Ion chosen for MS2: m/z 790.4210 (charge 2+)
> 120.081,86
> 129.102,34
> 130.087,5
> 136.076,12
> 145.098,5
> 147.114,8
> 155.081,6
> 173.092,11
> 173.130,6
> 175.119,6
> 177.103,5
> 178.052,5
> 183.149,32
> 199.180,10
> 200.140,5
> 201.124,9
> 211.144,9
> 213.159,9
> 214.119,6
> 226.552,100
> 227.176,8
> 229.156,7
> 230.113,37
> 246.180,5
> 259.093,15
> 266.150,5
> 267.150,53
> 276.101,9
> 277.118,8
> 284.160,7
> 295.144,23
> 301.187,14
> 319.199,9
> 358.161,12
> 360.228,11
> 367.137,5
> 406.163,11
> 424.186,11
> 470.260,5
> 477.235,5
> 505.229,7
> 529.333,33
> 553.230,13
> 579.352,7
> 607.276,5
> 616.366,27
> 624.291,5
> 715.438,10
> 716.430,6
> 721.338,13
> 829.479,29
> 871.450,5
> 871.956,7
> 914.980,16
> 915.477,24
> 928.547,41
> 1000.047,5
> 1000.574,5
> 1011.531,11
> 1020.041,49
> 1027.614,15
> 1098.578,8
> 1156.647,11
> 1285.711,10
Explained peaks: imm F 120.081, y1-H2O 129.102, y1-NH3 130.087, y1 147.114, y2-NH3 229.156, y2 246.180, internal VSP-H2O 266.150, a2 267.150, internal VSP 284.160, b2 295.144, internal EEV 358.161, internal FEE 406.163, b3 424.186, internal FEEV 505.229, y5 529.333, b4 553.230, y6 616.366, y7 715.438, y8 829.479, y9 928.547, y10 1027.614, y11 1156.647, y12 1285.711
Putative peptide: FFEEVVNVSPSVVK (high, 99%)
PTMs: none; Theoretical neutral mass: 1578.8294 Da; Bond coverage: 10 of 13; Observed mass: 1578.827 Da

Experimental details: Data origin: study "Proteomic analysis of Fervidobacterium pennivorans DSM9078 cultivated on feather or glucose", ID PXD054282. The biological source of the sample is Fervidobacterium pennivorans DSM 9078. Sample details: strain: DSM 9078; genome: CP003260. Cleavage enzyme: trypsin. Run on Orbitrap Exploris 480.